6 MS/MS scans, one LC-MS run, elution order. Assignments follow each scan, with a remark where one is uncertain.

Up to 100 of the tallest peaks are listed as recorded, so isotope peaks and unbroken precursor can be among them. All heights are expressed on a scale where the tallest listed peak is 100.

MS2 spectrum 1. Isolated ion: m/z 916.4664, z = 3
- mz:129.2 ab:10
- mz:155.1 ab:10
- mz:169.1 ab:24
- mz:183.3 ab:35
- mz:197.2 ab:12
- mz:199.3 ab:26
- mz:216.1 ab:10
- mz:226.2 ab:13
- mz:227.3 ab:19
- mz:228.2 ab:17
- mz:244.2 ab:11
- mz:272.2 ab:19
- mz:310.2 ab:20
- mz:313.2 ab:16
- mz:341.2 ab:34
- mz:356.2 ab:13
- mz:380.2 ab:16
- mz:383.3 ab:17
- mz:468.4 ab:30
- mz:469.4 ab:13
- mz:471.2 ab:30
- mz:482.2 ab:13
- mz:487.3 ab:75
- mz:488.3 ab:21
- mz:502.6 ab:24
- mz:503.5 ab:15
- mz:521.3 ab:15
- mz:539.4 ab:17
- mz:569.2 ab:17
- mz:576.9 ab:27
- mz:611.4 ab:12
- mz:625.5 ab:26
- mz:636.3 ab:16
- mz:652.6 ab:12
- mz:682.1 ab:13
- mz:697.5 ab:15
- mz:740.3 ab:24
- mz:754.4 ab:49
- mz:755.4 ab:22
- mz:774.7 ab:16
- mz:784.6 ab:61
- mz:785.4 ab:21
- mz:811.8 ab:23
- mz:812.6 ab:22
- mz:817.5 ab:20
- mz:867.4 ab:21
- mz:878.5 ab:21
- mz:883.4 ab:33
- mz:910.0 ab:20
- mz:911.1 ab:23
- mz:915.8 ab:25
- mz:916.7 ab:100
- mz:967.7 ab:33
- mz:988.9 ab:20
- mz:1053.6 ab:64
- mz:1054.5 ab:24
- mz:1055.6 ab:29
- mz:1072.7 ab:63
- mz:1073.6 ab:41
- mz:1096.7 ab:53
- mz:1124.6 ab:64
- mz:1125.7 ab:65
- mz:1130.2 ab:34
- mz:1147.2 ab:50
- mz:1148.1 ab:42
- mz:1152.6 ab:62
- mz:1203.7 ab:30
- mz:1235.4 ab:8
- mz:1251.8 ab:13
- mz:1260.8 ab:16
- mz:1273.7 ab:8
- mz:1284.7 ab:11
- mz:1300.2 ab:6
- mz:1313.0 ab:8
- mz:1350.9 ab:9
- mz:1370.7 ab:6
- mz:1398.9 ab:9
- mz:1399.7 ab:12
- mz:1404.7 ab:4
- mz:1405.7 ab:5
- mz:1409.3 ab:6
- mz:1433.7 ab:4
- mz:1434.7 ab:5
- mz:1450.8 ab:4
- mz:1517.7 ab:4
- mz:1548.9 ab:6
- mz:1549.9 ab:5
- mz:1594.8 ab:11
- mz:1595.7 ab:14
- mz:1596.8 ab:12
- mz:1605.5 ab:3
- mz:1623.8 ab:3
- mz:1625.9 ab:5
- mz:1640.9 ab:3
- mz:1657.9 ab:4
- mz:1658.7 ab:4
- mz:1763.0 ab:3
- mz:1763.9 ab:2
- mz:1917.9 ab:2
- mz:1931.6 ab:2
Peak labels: 272.2 y2 +PR, 468.4 y4 +PV, 697.5 y7 +GAT, 883.4 y9 +EG, 1055.6 y11 +AT, 1152.6 y12 +P, 576.9 y12^2, 811.8 y16^2, 1260.8 y23^2, 878.5 y24^3 +I, 227.3 b2 +LI, 867.4 b7, 1053.6 b8 +W, 1124.6 b9 +A, 611.4 b10^2 +P, 740.3 b12^2 +EE, 1594.8 b13 +D, 1763.0 b15 +PA, 1251.8 y23-H2O^2, 199.3 a2, 754.4 y8 or b6, 1054.5 b8 M+1, 1763.9 b15 M+1
Possible peptides: {"LIQQDRLWAPEEDPATEGGATPVPR selected as M+1": "confident"}
Mods: none; Elemental formula: C120H188N34O40; Matched intensity: 29%; Bonds covered: 14 of 24; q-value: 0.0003; Measured neutral mass: 2746.377 Da (M+1 peak); Residues the ladder does not order: Q3-L7, E17-G18, G19-T21, P22-V23, P24-R25

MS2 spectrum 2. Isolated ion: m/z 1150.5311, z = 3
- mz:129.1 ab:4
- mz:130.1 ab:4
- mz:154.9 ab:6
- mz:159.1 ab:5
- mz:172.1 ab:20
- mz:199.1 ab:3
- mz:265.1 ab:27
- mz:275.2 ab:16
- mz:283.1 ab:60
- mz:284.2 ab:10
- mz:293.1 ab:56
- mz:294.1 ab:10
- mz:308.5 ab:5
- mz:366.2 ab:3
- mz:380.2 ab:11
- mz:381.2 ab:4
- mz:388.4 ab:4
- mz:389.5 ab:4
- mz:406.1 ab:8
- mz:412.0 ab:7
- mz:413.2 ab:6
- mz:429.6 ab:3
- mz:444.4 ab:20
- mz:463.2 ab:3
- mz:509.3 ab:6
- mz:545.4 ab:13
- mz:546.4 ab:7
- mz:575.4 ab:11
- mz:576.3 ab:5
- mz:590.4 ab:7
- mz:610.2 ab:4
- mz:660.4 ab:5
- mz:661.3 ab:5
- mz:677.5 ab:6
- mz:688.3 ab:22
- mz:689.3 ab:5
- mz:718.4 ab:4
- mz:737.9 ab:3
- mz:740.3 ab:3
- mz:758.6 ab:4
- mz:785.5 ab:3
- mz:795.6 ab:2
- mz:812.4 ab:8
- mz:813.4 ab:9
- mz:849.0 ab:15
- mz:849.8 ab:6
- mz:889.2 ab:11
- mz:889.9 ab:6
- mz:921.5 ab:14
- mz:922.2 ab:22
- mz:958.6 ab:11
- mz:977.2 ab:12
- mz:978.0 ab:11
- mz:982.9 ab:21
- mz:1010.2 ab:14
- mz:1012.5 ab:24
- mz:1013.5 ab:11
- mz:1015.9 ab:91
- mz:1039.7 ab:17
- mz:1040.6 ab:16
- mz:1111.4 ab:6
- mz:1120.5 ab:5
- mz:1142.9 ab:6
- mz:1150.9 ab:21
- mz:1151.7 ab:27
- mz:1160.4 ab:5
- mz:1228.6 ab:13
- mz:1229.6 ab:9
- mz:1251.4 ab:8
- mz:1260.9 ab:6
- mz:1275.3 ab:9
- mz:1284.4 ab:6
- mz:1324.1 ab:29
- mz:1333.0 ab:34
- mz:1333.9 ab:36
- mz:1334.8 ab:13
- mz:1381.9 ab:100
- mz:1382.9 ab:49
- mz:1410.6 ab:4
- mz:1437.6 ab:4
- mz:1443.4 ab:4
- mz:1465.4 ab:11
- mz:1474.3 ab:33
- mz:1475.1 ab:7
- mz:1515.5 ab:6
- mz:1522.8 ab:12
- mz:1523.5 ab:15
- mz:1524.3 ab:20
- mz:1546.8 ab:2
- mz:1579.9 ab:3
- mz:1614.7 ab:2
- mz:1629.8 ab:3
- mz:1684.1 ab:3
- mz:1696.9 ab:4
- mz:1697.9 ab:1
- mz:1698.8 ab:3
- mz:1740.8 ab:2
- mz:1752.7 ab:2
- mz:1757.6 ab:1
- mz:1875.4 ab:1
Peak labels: 444.4 y4, 545.4 y5 +T, 1012.5 y10, 1228.6 y12 +SE, 1696.9 y16, 849.0 y16^2, 718.4 y20^3, 1120.5 y21^2 +S, 1333.0 y25^2, 1381.9 y26^2 +P, 921.5 y26^3, 1474.3 y28^2 +GQ, 1522.8 y29^2 +P, 1015.9 y29^3, 293.1 b2 +EY, 406.1 b3 +I, 688.3 b6 +PGQ, 785.5 b7 +P, 129.1 y1-H2O, 1465.4 y28-H2O^2, 275.2 b2-H2O, 1752.7 b17-H3PO4, 265.1 a2, 660.4 a6, 689.3 b6 M+1, 1013.5 y10 M+1, 1229.6 y12 M+1, 1697.9 y16 M+1
Possible peptides: {"EYIPGQPPLSQSSDSS(ph)PTRNSEPAGLETPEAK": "possible", "EYIPGQPPLSQS(ph)SDSSPTRNSEPAGLETPEAK": "unlikely", "EYIPGQPPLSQSS(ph)DSSPTRNSEPAGLETPEAK": "unlikely", "EYIPGQPPLSQSSDS(ph)SPTRNSEPAGLETPEAK": "unlikely"}
Measured neutral mass: 3448.571 Da

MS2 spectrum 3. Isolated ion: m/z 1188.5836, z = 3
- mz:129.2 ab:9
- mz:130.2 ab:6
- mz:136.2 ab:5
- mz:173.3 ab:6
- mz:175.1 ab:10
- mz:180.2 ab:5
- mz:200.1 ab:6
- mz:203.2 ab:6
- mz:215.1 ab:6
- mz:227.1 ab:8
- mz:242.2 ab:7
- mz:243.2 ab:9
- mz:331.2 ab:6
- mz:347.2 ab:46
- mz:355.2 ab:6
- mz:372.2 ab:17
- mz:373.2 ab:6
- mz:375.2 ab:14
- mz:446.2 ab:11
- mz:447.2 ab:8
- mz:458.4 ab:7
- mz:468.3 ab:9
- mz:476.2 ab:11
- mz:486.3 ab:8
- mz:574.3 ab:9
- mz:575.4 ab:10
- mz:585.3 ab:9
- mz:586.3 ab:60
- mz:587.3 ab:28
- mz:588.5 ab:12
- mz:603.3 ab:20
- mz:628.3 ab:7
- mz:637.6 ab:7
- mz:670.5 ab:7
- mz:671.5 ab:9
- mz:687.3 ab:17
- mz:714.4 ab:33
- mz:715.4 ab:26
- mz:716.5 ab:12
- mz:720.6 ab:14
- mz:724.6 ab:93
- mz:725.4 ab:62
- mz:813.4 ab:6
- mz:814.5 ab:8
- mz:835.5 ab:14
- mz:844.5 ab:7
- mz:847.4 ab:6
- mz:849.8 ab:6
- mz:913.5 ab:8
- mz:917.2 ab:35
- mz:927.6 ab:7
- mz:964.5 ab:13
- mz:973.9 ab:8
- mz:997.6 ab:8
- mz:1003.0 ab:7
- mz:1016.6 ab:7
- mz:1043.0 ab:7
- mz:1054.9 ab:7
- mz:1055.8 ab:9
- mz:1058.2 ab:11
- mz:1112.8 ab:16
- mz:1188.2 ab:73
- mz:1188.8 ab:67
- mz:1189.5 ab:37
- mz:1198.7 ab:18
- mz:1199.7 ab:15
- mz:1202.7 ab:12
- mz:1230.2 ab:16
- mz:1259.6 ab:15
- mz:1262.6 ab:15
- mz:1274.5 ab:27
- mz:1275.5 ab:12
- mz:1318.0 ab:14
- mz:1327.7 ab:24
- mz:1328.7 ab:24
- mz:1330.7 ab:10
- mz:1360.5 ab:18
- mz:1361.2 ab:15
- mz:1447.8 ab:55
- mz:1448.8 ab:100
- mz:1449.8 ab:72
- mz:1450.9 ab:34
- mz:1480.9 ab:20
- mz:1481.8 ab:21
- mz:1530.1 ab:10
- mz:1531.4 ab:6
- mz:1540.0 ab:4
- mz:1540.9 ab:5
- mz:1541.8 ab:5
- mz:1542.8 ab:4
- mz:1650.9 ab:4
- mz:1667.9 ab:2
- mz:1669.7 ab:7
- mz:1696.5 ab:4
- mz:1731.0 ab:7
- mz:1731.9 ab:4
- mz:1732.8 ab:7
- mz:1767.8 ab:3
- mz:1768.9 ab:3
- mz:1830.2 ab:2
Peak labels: 347.2 y3 +TVK, 476.2 y4 +E, 1262.6 y12, 917.2 y17^2, 1202.7 y22^2, 1259.6 y23^2 +L, 1480.9 y27^2, 1530.1 y28^2 +V, 375.2 b4, 603.3 b6 +EV, 844.5 b8 +LQ, 1731.0 b16, 1043.0 b19^2 +PKE, 1230.2 b23^2, 129.2 y1-H2O, 458.4 y4-H2O, 964.5 y18-H2O^2, 242.2 b3-H2O, 486.3 b5-H2O, 585.3 b6-H2O, 913.5 b9-H2O, 575.4 a6, 1360.5 y25^2 or y13-NH3, 136.2 Imm-Y, 1731.9 b16 M+1
Possible peptides: {"ATSDEVLQSDLSAHYIPKETDGTEGTVEIETVK selected as M+1": "confident"}
Mods: none; Elemental formula: C152H244N38O60; Matched intensity: 20%; Bonds covered: 12 of 32; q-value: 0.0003; Measured neutral mass: 3562.729 Da (M+1 peak); Residues the ladder does not order: A1-D4, L7-Q8, S9-D10, S12-I16, P17-E19, T20-D21, G22-T23, E24-I29, T31-K33

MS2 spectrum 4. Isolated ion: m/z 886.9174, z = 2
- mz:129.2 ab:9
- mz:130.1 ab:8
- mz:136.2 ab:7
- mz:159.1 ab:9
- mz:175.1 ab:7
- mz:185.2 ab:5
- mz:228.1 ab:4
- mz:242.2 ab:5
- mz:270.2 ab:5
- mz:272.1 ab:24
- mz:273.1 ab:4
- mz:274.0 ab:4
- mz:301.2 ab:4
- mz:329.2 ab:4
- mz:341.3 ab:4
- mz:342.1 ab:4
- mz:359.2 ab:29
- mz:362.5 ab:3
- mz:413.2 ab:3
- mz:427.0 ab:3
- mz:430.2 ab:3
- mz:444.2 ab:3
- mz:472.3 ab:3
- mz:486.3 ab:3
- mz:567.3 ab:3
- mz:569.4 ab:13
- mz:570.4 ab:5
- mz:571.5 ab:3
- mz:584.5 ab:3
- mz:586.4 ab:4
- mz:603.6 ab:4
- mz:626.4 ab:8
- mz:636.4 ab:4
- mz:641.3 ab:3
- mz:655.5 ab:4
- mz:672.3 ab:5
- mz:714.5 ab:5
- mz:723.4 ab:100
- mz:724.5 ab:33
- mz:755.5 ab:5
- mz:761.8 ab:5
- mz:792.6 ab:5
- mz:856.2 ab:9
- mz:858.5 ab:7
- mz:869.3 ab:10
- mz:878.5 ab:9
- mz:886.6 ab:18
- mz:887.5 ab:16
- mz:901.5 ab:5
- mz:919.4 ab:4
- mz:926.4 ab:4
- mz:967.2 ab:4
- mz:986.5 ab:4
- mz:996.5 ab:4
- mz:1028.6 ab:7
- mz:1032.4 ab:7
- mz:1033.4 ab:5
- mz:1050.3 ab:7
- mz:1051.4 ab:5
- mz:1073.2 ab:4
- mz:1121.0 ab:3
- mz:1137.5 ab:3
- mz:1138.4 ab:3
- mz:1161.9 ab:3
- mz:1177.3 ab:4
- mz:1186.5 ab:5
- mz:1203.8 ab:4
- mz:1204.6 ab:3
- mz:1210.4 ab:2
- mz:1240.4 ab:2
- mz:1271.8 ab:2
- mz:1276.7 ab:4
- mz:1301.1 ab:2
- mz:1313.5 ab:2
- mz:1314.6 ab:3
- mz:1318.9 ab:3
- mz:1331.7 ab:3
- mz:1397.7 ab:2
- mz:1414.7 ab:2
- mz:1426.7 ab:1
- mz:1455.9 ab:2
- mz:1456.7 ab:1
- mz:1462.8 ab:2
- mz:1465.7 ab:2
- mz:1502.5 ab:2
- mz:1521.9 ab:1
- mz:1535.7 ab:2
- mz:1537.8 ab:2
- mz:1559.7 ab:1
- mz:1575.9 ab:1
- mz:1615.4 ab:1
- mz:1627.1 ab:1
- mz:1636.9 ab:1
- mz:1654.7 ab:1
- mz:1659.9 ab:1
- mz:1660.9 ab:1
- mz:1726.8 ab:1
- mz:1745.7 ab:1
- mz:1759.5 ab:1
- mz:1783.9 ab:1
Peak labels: 175.1 y1 +R, 272.1 y2 +P, 359.2 y3 +S, 569.4 y5 +PL, 626.4 y6 +G, 723.4 y7 +P, 996.5 y10 +GLC, 1050.3 b10, 1414.7 b14, 341.3 y3-H2O, 342.1 y3-NH3, 1032.4 b10-H2O, 1186.5 b12-H2O, 444.2 a4, 919.4 a9, 159.1 Imm-W, 570.4 y5 M+1, 724.5 y7 M+1, 1033.4 b10-H2O M+1, 1051.4 b10 M+1
Possible peptides: {"ICS[-18.0106]WM[+15.9949]GTGLCPGPLSPR": "unlikely", "ICSWM[+15.9949]GT[-18.0106]GLCPGPLSPR": "unlikely"}
Measured neutral mass: 1771.820 Da

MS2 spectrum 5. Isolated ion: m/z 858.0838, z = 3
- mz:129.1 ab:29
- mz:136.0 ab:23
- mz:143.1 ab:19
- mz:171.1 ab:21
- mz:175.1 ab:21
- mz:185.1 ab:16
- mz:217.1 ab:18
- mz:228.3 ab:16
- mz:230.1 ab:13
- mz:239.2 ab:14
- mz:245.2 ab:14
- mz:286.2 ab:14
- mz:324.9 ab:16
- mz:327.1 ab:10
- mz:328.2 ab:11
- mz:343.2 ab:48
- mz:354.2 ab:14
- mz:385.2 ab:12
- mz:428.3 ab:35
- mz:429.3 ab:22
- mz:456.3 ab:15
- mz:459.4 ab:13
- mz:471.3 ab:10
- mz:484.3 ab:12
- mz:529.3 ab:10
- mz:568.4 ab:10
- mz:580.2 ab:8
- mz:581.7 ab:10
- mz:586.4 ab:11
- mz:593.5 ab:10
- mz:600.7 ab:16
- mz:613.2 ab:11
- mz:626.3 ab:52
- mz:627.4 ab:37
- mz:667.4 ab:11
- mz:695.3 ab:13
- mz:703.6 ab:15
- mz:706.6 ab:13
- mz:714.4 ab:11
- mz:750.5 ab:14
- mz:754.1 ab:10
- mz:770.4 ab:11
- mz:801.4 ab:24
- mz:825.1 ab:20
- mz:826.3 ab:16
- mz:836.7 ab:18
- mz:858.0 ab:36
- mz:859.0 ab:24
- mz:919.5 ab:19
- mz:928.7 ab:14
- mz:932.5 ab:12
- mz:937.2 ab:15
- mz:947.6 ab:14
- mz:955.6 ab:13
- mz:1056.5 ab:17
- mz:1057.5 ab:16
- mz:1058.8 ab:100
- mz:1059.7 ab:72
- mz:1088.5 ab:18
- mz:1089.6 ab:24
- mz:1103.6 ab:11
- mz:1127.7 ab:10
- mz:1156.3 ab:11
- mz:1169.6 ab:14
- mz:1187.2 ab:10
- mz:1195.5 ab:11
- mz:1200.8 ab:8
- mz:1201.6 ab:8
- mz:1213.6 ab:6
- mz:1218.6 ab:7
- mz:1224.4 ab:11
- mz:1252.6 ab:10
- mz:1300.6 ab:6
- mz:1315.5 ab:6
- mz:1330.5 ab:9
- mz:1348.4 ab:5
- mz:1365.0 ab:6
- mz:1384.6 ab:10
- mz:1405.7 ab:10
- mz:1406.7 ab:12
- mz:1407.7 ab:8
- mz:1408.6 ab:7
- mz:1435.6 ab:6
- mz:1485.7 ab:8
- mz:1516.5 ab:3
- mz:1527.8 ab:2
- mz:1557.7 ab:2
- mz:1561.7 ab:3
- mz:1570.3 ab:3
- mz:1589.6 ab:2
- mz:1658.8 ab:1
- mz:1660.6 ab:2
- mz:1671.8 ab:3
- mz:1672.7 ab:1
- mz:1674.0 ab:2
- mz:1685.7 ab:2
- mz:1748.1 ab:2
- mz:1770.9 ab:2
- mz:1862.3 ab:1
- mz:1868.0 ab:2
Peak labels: 175.1 y1 +R, 459.4 y3 +FH, 230.1 y3^2, 919.5 y7, 1056.5 y8 +H, 1169.6 y9 +I, 1384.6 y11 +SQ, 1485.7 y12 +T, 1671.8 y14 +DA, 836.7 y14^2, 1770.9 y15 +V, 1058.8 y18^2 +PFT, 171.1 b2 +GL, 286.2 b3 +D, 343.2 b4 +G, 456.3 b5 +I, 801.4 b8 +PFT, 143.1 a2, 428.3 a5, 1672.7 y14 M+1
Possible peptides: {"GLDGIPFTVDATSQIHCIEDFHR selected as M+1": "probable"}
Measured neutral mass: 2571.230 Da (M+1 peak)

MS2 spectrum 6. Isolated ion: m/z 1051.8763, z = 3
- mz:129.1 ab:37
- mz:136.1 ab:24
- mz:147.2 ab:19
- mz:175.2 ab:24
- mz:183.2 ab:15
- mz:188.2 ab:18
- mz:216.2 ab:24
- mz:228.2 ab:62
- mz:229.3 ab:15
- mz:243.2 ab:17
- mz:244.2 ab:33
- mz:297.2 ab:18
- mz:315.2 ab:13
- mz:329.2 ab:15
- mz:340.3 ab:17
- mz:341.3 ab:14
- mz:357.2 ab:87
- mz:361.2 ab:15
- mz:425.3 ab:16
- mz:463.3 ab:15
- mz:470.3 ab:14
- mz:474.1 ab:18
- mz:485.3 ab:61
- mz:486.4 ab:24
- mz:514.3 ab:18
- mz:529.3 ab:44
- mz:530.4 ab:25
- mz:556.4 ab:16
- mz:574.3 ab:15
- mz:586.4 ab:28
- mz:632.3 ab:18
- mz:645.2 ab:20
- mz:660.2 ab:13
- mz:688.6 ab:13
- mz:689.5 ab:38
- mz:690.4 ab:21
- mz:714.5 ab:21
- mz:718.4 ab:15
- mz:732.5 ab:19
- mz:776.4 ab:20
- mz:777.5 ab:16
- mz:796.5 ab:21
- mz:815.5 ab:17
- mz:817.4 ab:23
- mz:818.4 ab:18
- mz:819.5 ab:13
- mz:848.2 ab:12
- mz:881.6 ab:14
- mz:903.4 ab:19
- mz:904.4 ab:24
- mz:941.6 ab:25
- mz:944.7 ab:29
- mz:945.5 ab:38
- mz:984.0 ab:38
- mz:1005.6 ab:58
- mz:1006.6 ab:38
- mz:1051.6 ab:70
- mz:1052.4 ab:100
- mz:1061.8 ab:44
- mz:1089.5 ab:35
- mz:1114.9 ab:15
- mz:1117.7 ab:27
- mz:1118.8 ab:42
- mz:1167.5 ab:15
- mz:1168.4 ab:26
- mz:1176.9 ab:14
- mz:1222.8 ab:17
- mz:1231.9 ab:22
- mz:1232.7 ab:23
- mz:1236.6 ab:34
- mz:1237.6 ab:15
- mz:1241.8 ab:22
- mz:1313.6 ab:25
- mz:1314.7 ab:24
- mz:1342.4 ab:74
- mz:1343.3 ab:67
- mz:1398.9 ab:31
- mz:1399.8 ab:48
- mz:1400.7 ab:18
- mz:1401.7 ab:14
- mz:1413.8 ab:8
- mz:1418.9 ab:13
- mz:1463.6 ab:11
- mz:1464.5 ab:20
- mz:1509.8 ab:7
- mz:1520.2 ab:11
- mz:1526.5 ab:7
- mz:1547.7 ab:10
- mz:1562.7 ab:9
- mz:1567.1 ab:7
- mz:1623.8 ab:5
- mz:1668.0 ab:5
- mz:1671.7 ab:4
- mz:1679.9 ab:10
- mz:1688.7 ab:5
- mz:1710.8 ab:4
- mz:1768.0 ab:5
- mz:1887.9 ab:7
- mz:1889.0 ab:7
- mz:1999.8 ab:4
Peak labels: 147.2 y1 +K, 1005.6 y8, 1118.8 y9 +L, 1231.9 y10 +L, 1887.9 y16, 944.7 y16^2, 1061.8 y18^2 +PH, 1167.5 y20^2 +VL, 1313.6 y22^2 +YE, 1342.4 y23^2 +G, 1398.9 y24^2 +L, 1463.6 y25^2 +E, 1520.2 y26^2 +N, 228.2 b2 +LN, 357.2 b3 +E, 470.3 b4 +L, 904.4 b16^2, 129.1 y1-H2O, 340.3 b3-NH3, 329.2 a3, 136.1 Imm-Y, 1006.6 y8 M+1, 1889.0 y16 M+1
Possible peptides: {"LNELGYEVLPHPPYSPDLLPTNYHVFK selected as M+1": "confident"}
Mods: none; Elemental formula: C150H218N34O41; Matched intensity: 30%; Bonds covered: 13 of 26; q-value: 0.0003; Measured neutral mass: 3152.607 Da (M+1 peak); Residues the ladder does not order: Y6-E7, V8-L9, P10-H11, P12-P16, P20-F26

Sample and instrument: This sample is of Homo sapiens origin. Experimental condition: strain: HEK; material: cell lysate; extract: GFP-Trap immunoprecipitation, on-bead trypsin/LysC digest; time: 2 days after transfection. Proteolysis: trypsin. Fragmentation was carried out by HCD, with Orbitrap Fusion as the instrument. Fragment tolerance: 0.5 m/z.